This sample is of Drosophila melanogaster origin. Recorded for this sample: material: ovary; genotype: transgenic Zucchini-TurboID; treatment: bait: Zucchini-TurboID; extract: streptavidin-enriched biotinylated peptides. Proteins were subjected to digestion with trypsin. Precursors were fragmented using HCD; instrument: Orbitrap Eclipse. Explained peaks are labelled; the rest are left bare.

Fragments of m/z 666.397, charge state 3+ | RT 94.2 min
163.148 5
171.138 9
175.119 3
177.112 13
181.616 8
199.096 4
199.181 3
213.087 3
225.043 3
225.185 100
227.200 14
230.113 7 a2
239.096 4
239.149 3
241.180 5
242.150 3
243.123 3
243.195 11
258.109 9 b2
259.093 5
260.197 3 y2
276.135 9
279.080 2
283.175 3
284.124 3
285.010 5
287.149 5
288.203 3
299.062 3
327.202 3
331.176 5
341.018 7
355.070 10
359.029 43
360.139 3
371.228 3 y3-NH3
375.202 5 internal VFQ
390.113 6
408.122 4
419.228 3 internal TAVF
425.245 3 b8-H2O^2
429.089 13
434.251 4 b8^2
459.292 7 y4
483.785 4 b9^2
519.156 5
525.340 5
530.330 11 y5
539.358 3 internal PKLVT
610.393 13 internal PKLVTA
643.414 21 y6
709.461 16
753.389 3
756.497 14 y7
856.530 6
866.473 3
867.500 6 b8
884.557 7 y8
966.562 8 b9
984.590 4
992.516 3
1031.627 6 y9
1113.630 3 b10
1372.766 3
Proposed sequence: (+57.02)-AEPKLVTAVFQILAAQLK (0.70)